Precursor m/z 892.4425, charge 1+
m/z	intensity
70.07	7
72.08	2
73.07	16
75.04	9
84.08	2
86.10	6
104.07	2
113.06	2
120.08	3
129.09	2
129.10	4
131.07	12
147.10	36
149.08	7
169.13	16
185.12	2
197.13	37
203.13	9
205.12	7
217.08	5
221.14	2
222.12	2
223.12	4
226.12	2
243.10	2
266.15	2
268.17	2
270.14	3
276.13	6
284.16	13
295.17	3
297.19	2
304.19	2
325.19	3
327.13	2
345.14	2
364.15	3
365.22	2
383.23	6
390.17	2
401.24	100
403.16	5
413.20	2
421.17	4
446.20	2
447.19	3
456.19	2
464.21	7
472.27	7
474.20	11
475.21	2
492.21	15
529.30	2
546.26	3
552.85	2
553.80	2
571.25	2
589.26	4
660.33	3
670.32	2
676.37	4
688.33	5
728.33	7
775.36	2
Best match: SEFGAPVSV, 0.99
Mods: none
Monoisotopic mass: 891.4338 Da
Explained intensity: 65%
Source protein: Proline-, glutamic acid- and leucine-rich protein 1 (PELP1, Q8IZL8)
Organism: Homo sapiens
Residues whose order the peaks leave open: S1-E2
Ions assigned:
  401.24 y4
  197.13 int(PV)
  169.13 int(PV-CO)
  492.21 b5
  284.16 int(PVS)
  474.20 b5-H2O
  205.12 y2
  70.07 immonium P
  464.21 a5
  472.27 y5
  276.13 int(FGA)
  383.23 y4-H2O
  403.16 b4-H2O
  688.33 b7
  217.08 b2
  421.17 b4
  676.37 y7
  589.26 b6
  120.08 immonium F
  325.19 int(GAPV)
  364.15 b3
  660.33 a7
  571.25 b6-H2O
  670.32 b7-H2O
  72.08 immonium V
  266.15 int(PVS-H2O)
  775.36 b8
  268.17 int(APV)
  304.19 y3
  529.30 y6
  226.12 int(GAP)

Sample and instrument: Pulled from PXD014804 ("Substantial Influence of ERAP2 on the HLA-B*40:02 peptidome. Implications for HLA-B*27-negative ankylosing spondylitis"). Taxon: Homo sapiens. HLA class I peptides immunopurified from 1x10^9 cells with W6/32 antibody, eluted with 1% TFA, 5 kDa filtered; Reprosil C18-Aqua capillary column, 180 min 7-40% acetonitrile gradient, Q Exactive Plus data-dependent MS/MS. Sample details: strain: HMy2.C1R transfected with HLA-B*40:02; material: B lymphoblastoid cells; extract: HLA class I-bound peptides (W6/32 immunoaffinity, acid elution). No digest: the peptides were measured without adding a protease. Fragmentation = HCD.